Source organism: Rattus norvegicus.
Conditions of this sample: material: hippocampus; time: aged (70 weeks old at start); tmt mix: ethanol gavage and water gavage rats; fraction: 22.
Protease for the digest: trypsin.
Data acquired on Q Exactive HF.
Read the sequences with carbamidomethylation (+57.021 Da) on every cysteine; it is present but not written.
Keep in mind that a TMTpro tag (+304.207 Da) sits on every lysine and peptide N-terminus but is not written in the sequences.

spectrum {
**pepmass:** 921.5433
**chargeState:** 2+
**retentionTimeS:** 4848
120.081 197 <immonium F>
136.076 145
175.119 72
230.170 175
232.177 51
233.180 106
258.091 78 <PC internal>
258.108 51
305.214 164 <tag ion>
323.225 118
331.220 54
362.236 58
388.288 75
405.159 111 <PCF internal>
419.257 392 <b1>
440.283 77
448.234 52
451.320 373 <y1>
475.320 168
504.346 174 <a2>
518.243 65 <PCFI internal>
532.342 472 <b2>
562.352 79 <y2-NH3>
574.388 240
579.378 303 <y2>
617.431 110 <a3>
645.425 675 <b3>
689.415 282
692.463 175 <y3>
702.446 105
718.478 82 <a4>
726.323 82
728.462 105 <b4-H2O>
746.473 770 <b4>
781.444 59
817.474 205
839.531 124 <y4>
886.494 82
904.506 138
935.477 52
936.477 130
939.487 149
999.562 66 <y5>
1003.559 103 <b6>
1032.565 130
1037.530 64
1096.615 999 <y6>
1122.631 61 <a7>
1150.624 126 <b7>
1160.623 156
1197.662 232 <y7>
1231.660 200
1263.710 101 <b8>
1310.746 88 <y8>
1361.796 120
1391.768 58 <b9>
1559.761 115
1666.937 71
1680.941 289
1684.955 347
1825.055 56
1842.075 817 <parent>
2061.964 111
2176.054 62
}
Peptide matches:
  NLLTPCFIQK	0.99
Modified residues: only the fixed ones | Calculated monoisotopic mass: 1841.0730 Da | Mass error: -0.5 ppm | Share of listed intensity explained: 61% | Bond coverage: 9 of 9 | Precursor neutral mass: 1841.072 Da